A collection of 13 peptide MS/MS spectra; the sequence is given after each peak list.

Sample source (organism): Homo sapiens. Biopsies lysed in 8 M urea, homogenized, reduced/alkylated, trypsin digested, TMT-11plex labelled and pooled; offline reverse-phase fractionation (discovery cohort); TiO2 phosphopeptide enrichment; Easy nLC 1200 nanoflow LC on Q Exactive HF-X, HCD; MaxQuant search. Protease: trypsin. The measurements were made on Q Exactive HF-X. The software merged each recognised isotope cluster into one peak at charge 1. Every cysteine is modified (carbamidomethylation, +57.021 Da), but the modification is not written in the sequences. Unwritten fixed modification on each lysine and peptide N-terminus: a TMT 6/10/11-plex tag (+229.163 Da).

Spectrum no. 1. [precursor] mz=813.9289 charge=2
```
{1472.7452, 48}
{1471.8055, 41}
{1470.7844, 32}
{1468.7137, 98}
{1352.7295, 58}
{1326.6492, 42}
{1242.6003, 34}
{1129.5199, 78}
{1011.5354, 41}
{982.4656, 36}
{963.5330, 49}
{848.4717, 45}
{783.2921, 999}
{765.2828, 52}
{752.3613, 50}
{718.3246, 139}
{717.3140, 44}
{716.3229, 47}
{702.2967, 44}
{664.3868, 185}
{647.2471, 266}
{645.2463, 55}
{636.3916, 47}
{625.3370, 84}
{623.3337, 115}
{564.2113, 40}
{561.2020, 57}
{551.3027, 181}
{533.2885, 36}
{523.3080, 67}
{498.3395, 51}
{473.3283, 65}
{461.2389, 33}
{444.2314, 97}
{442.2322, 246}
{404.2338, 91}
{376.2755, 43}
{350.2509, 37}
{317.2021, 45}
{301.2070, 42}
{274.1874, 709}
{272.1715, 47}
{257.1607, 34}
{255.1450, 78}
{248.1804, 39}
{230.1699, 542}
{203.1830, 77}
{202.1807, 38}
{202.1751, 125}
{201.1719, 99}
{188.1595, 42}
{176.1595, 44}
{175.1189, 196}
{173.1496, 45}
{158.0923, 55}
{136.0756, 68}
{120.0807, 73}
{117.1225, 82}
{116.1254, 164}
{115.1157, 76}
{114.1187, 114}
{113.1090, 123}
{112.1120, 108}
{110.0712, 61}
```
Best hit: ASCGFFTELLPR
Conf.: fairly confident, 90%
Close rivals: -
Formula: C71[13C]4H116N17[15N]O20S
Monoisotopic mass: 1625.8439 Da
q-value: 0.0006
Protein: Importin-13 (IPO13, O94829)
Identified fragments: y1+ = 175.1189; y2+ = 272.1715; y4+ = 498.3395; y11+ = 1326.6492; b1+ = 301.2070; b5+ = 752.3613; b8+ = 1129.5199; b9+ = 1242.6003; y1-NH3+ = 158.0923; y2-NH3+ = 255.1450; b7-H2O+ = 982.4656; imm(F) = 120.0807; whole tag = 230.1699

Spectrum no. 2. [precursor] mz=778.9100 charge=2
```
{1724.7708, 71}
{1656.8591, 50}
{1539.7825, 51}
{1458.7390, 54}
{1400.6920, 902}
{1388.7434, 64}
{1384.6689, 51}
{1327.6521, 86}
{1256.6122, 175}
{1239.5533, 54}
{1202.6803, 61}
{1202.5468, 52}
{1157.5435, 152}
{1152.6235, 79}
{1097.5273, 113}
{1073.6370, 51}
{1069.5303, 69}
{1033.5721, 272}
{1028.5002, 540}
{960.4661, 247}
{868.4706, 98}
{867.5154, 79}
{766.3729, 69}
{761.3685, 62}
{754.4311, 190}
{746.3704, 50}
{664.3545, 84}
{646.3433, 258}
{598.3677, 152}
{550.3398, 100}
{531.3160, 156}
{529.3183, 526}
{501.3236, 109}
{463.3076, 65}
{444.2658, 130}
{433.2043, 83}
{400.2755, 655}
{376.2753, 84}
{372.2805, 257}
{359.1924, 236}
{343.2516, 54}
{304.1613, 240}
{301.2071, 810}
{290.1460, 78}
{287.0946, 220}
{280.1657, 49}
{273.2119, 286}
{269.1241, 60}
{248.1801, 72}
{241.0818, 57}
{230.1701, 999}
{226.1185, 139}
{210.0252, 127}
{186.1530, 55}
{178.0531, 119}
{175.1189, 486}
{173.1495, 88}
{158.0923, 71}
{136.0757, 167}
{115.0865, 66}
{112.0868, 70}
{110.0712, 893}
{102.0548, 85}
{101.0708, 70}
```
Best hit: AVEPQLQEEER
Conf.: confident, 99%
Close rivals: -
Formula: C63[13C]4H110N17[15N]O24
Monoisotopic mass: 1555.8045 Da
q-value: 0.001
Protein: Phospholipid transfer protein (PLTP, P55058)
Identified fragments: y1+ = 175.1189; y2+ = 304.1613; y3+ = 433.2043; y8+ = 1028.5002; y9+ = 1157.5435; y10+ = 1256.6122; b1+ = 301.2071; b2+ = 400.2755; b3+ = 529.3183; b5+ = 754.4311; b6+ = 867.5154; y1-NH3+ = 158.0923; a1+ = 273.2119; a2+ = 372.2805; a3+ = 501.3236; imm(Q) = 101.0708; imm(E) = 102.0548; imm(R-NH3) = 112.0868; whole tag = 230.1701

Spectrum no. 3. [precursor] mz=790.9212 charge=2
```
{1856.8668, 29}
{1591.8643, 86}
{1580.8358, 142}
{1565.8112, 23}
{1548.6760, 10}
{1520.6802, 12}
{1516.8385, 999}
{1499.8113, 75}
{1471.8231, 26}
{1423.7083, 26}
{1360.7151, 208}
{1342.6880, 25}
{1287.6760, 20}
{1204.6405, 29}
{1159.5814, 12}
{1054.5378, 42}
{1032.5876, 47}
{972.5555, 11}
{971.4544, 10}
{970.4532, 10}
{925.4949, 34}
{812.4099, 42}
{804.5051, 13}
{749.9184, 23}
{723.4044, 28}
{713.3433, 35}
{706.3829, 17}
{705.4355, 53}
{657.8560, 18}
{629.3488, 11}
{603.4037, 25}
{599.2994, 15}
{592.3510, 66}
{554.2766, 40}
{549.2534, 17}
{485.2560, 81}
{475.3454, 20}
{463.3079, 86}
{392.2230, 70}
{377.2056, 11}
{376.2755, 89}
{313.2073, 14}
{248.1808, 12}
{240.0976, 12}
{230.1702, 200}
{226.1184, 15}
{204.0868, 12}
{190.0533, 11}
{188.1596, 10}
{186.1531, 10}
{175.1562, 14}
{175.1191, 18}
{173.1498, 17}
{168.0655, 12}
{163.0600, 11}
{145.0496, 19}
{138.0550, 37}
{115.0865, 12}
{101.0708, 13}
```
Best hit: M(+15.99)GDNNVIESK
Conf.: fairly confident, 90%
Close rivals: -
Formula: C60[13C]8H115N15[15N]2O23S
Monoisotopic mass: 1579.8282 Da
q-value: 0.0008
Protein: Dynactin subunit 6 (DCTN6, O00399)
Identified fragments: y1+ = 376.2755; y2+ = 463.3079; y3+ = 592.3510; y4+ = 705.4355; y5+ = 804.5051; y7+ = 1032.5876; y9+ = 1204.6405; b1+ = 377.2056; b3+ = 549.2534; b3-CH4SO+ = 485.2560; b4-CH4SO+ = 599.2994; b5-CH4SO+ = 713.3433; b6-CH4SO+ = 812.4099; b7-CH4SO+ = 925.4949; b8-CH4SO+ = 1054.5378; parent+ = 1580.8358; whole tag = 230.1702

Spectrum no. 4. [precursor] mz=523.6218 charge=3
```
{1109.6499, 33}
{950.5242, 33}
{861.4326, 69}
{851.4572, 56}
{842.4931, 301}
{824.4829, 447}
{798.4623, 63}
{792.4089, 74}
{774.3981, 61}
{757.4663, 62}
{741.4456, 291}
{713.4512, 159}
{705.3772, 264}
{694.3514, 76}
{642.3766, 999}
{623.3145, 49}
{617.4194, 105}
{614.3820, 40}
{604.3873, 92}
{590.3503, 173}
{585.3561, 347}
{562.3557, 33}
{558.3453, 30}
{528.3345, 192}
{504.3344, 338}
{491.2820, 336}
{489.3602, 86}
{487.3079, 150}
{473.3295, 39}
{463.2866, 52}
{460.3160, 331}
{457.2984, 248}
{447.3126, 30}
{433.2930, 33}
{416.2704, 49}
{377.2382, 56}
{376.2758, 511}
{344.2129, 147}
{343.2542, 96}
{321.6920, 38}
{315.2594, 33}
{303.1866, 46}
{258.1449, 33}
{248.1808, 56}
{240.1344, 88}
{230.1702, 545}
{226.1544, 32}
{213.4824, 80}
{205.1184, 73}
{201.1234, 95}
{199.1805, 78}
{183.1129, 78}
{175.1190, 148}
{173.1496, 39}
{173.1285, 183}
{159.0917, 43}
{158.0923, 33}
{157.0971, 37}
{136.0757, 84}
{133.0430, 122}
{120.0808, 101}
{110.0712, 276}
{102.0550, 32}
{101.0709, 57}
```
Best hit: NFVDSCLQK
Conf.: confident, 99%
Close rivals: -
Formula: C63[13C]8H115N15[15N]2O20S
Monoisotopic mass: 1567.8434 Da
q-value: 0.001
Identified fragments: y1+ = 376.2758; y2+ = 504.3344; y3+ = 617.4194; b1+ = 344.2129; b2+ = 491.2820; b3+ = 590.3503; b4+ = 705.3772; b5+ = 792.4089; y2-NH3+ = 487.3079; b5-H2O+ = 774.3981; a2+ = 463.2866; a3+ = 562.3557; imm(Q) = 101.0709; imm(F) = 120.0808; imm(C(cam)) = 133.0430; whole tag = 230.1702

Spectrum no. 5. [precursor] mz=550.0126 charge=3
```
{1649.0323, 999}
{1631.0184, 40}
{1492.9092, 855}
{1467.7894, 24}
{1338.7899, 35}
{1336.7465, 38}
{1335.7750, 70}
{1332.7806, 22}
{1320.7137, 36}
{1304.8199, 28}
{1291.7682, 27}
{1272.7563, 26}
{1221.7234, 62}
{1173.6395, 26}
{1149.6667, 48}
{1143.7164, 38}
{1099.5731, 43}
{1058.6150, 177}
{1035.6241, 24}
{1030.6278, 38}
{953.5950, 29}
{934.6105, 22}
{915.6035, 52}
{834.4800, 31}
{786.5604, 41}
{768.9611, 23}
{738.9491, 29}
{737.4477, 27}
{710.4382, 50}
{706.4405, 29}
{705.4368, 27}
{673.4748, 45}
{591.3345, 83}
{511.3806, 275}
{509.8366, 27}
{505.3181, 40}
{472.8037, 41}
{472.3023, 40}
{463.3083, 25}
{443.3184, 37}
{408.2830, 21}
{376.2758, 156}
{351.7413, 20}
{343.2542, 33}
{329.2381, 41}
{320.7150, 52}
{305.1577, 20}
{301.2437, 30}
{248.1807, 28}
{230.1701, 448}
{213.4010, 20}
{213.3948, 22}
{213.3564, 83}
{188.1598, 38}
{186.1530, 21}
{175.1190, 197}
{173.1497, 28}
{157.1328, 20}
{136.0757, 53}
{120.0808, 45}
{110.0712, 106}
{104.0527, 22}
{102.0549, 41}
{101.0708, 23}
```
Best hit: NKLESLEK
Conf.: fairly confident, 85%
Close rivals: something unlisted - doubtful, 15%
Formula: C65[13C]12H133N14[15N]3O21
Monoisotopic mass: 1647.0176 Da
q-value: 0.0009
Protein: BAR/IMD domain-containing adapter protein 2-like 1 (BAIAP2L1, Q9UHR4)
Identified fragments: y1+ = 376.2758; y2+ = 505.3181; y4+ = 705.4368; y5+ = 834.4800; y7+ = 1304.8199; b4++ = 472.3023; b5+ = 1030.6278; b6+ = 1143.7164; b7+ = 1272.7563; a2+ = 673.4748; a3+ = 786.5604; imm(E) = 102.0549; whole tag = 230.1701; b4++ 13C = 472.8037

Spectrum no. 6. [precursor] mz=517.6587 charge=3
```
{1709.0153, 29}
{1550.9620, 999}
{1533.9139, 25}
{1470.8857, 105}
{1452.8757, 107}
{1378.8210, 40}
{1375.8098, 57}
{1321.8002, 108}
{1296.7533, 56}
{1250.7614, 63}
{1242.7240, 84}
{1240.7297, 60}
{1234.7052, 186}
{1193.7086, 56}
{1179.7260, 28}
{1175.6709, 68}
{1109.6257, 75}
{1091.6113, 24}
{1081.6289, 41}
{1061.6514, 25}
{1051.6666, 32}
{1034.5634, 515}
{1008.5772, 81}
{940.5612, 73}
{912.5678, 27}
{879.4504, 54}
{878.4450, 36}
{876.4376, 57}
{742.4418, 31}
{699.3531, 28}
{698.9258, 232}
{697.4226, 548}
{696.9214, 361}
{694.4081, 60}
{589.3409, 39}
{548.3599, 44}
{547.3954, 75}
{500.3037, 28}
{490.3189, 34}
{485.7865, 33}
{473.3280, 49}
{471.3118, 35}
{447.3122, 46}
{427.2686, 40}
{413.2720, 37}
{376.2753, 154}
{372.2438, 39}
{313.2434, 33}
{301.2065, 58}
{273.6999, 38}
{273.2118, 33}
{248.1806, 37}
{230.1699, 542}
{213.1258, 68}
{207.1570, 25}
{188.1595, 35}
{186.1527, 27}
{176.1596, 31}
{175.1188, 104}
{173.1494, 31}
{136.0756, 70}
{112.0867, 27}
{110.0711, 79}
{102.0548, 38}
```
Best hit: AAQKGFNK
Conf.: fairly confident, 90%
Close rivals: -
Formula: C62[13C]12H122N15[15N]3O17
Monoisotopic mass: 1549.9549 Da
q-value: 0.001
Protein: DNA-dependent protein kinase catalytic subunit (PRKDC, P78527)
Identified fragments: y1+ = 376.2753; y2+ = 490.3189; y4+ = 694.4081; y5+ = 1051.6666; y6+ = 1179.7260; y7+ = 1250.7614; b1+ = 301.2065; b2+ = 372.2438; b3+ = 500.3037; b6+ = 1061.6514; a1+ = 273.2118; parent+ = 1550.9620; whole tag = 230.1699

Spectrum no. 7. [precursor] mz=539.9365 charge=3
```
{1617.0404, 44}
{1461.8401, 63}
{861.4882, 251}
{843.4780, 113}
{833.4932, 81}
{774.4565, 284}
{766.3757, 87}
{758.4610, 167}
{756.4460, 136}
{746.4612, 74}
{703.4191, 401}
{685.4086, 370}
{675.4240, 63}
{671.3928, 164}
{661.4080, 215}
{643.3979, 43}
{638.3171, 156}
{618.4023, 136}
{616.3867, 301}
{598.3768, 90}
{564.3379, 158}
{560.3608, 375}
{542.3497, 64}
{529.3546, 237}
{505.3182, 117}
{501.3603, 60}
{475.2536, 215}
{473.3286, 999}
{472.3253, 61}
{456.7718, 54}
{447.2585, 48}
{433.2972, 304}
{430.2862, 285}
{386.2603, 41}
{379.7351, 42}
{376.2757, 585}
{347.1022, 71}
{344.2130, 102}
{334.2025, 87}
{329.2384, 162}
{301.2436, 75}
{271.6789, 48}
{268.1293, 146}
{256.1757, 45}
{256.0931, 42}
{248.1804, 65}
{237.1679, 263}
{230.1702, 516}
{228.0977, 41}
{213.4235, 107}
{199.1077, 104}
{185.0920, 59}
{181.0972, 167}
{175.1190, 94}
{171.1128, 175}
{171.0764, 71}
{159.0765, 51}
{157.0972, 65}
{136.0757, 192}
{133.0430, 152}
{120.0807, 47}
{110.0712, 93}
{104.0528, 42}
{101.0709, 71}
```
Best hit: NMYQCQMGK
Conf.: confident, 99%
Close rivals: -
Formula: C62[13C]8H114N16[15N]2O19S3
Monoisotopic mass: 1616.7879 Da
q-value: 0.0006
Protein: DNA-directed RNA polymerase I subunit RPA2 (POLR1B, Q9H9Y6)
Identified fragments: y1+ = 376.2757; y2+ = 433.2972; y3+ = 564.3379; b1+ = 344.2130; b2+ = 475.2536; b3+ = 638.3171; b4+ = 766.3757; a2+ = 447.2585; imm(Q) = 101.0709; imm(M) = 104.0528; imm(C(cam)) = 133.0430; imm(Y) = 136.0757; whole tag = 230.1702

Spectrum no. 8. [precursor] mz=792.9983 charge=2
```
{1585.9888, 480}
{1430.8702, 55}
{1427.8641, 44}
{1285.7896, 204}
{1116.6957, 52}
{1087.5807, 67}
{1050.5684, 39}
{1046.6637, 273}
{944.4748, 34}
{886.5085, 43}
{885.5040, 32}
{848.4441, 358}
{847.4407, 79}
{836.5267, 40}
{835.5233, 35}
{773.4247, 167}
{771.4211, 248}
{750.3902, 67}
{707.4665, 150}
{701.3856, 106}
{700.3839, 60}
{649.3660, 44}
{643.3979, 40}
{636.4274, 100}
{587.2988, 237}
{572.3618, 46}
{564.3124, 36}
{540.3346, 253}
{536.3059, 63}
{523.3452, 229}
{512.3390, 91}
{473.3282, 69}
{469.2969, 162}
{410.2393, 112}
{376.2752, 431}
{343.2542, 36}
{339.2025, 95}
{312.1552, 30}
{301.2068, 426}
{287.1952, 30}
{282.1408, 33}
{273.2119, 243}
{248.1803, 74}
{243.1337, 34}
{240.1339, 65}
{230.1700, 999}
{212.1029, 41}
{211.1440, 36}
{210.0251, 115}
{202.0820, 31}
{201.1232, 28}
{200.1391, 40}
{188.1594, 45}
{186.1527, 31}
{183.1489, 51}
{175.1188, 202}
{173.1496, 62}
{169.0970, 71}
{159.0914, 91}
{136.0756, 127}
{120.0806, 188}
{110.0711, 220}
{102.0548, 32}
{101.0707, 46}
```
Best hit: APAAPLQAIFK
Conf.: confident, 99%
Close rivals: -
Formula: C70[13C]8H127N15[15N]2O17
Monoisotopic mass: 1583.9805 Da
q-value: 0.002
Protein: Ras-responsive element-binding protein 1 (RREB1, Q92766)
Identified fragments: y1+ = 376.2752; y2+ = 523.3452; y3+ = 636.4274; y4+ = 707.4665; y5+ = 835.5233; y8+ = 1116.6957; b1+ = 301.2068; b3+ = 469.2969; b4+ = 540.3346; a1+ = 273.2119; a4+ = 512.3390; internal PAA = 240.1339; internal PLQ = 339.2025; internal APLQ = 410.2393; imm(Q) = 101.0707; imm(F) = 120.0806; whole tag = 230.1700

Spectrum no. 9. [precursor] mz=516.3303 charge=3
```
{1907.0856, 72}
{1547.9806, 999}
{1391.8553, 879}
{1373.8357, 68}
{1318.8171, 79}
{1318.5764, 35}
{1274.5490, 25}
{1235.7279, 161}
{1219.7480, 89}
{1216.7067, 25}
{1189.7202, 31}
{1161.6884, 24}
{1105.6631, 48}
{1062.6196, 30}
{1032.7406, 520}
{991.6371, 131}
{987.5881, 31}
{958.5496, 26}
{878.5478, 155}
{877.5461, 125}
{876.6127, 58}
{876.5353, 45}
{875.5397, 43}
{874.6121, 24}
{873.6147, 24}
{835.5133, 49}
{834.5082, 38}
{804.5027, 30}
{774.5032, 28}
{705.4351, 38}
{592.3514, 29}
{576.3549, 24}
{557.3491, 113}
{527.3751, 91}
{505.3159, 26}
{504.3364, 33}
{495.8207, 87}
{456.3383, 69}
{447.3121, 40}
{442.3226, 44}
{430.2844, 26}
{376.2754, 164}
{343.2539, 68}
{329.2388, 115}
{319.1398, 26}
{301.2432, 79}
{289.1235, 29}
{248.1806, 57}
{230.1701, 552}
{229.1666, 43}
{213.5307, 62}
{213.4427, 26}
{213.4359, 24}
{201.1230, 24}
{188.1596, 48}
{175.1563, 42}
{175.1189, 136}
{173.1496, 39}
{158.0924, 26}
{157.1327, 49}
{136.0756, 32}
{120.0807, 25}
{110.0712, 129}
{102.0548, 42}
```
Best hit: VLDGKEAK
Conf.: fairly confident, 90%
Close rivals: -
Formula: C61[13C]12H126N13[15N]3O19
Monoisotopic mass: 1545.9699 Da
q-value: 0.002
Protein: Methylglutaconyl-CoA hydratase, mitochondrial (AUH, Q13825)
Identified fragments: y1+ = 376.2754; y2+ = 447.3121; y3+ = 576.3549; y5++ = 495.8207; y6+ = 1105.6631; b1+ = 329.2388; b2+ = 442.3226; b3+ = 557.3491; y2-NH3+ = 430.2844; a1+ = 301.2432; imm(E) = 102.0548; whole tag = 230.1701

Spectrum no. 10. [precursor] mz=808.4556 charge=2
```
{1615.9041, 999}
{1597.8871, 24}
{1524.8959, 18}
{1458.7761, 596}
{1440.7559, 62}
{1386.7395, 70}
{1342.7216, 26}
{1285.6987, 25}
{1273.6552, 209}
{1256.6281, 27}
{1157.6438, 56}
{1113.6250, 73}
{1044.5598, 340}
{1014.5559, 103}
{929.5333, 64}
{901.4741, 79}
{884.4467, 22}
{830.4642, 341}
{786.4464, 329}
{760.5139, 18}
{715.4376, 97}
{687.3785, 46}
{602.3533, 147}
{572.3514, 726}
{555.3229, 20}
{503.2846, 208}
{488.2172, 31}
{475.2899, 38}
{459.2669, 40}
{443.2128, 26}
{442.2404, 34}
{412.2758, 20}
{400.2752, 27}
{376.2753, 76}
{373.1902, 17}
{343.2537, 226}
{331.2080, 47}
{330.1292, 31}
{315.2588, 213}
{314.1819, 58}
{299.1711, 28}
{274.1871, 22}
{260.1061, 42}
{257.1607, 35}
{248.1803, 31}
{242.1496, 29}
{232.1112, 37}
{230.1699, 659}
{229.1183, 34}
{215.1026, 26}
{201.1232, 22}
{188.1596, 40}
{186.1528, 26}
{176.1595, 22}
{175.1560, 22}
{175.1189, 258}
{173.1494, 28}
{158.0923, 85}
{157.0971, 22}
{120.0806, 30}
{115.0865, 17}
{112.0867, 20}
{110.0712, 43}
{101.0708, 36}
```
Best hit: ICVLDVDLQGVR
Conf.: confident, 99%
Close rivals: -
Formula: C67[13C]4H123N18[15N]O21S
Monoisotopic mass: 1614.8966 Da
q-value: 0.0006
Protein: Guanylate kinase (GUK1, Q16774)
Identified fragments: y1+ = 175.1189; y2+ = 274.1871; y3+ = 331.2080; y4+ = 459.2669; y5+ = 572.3514; y6+ = 687.3785; y7+ = 786.4464; y8+ = 901.4741; y9+ = 1014.5559; y10+ = 1113.6250; y11+ = 1273.6552; b1+ = 343.2537; b2+ = 503.2846; b3+ = 602.3533; b4+ = 715.4376; b5+ = 830.4642; b6+ = 929.5333; b7+ = 1044.5598; b8+ = 1157.6438; b9+ = 1285.6987; b10+ = 1342.7216; y1-NH3+ = 158.0923; y2-NH3+ = 257.1607; y3-NH3+ = 314.1819; y4-NH3+ = 442.2404; y5-NH3+ = 555.3229; y8-NH3+ = 884.4467; y11-NH3+ = 1256.6281; a1+ = 315.2588; a2+ = 475.2899; parent+ = 1615.9041; internal GV = 157.0971; internal LD-CO = 201.1232; internal DV = 215.1026; internal LD = 229.1183; internal CV-CO = 232.1112; internal LQ = 242.1496; internal CV = 260.1061; internal LQG = 299.1711; internal DVD = 330.1292; internal CVL = 373.1902; internal LDVD = 443.2128; internal CVLD = 488.2172; imm(Q) = 101.0708; imm(R-NH3) = 112.0867; whole tag = 230.1699

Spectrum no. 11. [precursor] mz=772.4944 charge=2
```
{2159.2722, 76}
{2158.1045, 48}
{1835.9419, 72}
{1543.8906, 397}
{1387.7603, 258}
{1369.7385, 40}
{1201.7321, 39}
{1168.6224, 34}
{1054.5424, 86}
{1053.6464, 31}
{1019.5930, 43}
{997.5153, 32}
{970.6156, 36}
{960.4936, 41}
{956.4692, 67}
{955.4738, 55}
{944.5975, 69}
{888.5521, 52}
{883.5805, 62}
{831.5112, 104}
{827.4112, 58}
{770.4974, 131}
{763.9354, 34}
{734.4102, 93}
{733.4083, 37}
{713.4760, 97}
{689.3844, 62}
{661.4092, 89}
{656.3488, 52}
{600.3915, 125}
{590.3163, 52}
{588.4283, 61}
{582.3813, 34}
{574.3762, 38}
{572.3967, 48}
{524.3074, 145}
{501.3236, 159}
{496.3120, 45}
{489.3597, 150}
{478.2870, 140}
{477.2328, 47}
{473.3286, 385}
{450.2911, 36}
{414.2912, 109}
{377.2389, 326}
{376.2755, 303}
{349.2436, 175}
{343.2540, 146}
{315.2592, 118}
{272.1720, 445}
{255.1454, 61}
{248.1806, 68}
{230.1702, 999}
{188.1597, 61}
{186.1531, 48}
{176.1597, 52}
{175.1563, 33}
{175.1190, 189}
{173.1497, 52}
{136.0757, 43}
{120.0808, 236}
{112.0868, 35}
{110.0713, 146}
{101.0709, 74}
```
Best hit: IASVLGISTPK
Conf.: confident, 99%
Close rivals: -
Formula: C65[13C]8H128N14[15N]2O19
Monoisotopic mass: 1542.9751 Da
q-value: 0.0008
Protein: Protein FAM177A1 (FAM177A1, Q8N128)
Identified fragments: y1+ = 376.2755; y2+ = 473.3286; y3+ = 574.3762; y4+ = 661.4092; y6+ = 831.5112; y7+ = 944.5975; y10+ = 1201.7321; b1+ = 343.2540; b2+ = 414.2912; b3+ = 501.3236; b4+ = 600.3915; b5+ = 713.4760; b6+ = 770.4974; b7+ = 883.5805; b8+ = 970.6156; b4-H2O+ = 582.3813; b9-H2O+ = 1053.6464; a1+ = 315.2592; a4+ = 572.3967; whole tag = 230.1702

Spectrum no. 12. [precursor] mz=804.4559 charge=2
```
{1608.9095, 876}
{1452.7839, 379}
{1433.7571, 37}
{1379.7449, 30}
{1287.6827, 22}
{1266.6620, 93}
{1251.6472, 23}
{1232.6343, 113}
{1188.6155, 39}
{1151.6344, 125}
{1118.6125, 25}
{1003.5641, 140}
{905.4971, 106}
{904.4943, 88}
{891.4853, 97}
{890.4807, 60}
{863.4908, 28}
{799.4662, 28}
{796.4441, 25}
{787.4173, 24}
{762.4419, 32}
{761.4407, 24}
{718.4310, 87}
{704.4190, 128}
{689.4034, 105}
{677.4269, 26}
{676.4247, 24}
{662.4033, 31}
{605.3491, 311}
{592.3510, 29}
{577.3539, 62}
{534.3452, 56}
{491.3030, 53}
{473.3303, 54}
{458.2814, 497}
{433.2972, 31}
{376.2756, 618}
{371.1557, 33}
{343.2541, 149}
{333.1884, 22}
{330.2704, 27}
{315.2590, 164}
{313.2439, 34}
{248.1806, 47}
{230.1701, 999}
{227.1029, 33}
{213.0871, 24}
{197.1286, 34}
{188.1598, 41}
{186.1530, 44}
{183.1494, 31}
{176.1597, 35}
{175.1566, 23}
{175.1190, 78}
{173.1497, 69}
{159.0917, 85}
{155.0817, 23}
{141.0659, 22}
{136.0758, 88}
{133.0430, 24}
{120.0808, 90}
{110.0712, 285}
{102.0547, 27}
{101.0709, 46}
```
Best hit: IDFVGELNDK
Conf.: confident, 99%
Close rivals: -
Formula: C67[13C]8H120N14[15N]2O22
Monoisotopic mass: 1606.8972 Da
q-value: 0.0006
Identified fragments: y1+ = 376.2756; y2+ = 491.3030; y4+ = 718.4310; y6+ = 904.4943; b1+ = 343.2541; b2+ = 458.2814; b3+ = 605.3491; b4+ = 704.4190; b5+ = 761.4407; b6+ = 890.4807; b7+ = 1003.5641; b9+ = 1232.6343; a1+ = 315.2590; a3+ = 577.3539; a4+ = 676.4247; imm(E) = 102.0547; imm(F) = 120.0808; whole tag = 230.1701

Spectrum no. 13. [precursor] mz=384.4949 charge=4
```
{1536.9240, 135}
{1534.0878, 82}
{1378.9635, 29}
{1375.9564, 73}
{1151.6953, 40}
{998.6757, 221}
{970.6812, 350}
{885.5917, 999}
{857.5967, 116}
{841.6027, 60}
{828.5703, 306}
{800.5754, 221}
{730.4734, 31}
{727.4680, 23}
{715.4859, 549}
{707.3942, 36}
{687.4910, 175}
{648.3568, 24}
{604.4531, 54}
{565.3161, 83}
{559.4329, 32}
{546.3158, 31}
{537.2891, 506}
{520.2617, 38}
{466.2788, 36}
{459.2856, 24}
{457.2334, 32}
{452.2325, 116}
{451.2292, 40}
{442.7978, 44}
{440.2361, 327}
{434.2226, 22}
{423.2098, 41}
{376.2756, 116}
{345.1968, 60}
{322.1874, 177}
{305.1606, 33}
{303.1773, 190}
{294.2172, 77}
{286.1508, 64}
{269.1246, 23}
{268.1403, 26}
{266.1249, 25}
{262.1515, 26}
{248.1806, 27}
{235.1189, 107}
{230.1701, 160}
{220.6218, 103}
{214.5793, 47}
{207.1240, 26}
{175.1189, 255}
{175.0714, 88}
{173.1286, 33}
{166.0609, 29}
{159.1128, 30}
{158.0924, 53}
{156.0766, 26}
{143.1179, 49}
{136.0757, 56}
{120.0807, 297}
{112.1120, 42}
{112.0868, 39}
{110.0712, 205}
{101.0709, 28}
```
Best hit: KQLGLPHQR
Conf.: confident, 99%
Close rivals: -
Formula: C63[13C]8H121N19[15N]2O16
Monoisotopic mass: 1533.9509 Da
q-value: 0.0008
Protein: Probable ATP-dependent RNA helicase DDX27 (DDX27, Q96GQ7)
Identified fragments: y1+ = 175.1189; y2+ = 303.1773; y3+ = 440.2361; y3++ = 220.6218; y4+ = 537.2891; y6+ = 707.3942; b1++ = 294.2172; b2+ = 715.4859; b3+ = 828.5703; b4+ = 885.5917; b5+ = 998.6757; y1-NH3+ = 158.0924; y2-NH3+ = 286.1508; y3-NH3+ = 423.2098; y4-NH3+ = 520.2617; a1+ = 559.4329; a2+ = 687.4910; a3+ = 800.5754; a4+ = 857.5967; a5+ = 970.6812; internal PH-CO = 207.1240; internal PH = 235.1189; internal HQ = 266.1249; imm(Q) = 101.0709; imm(H) = 110.0712; imm(R-NH3) = 112.0868; whole tag = 230.1701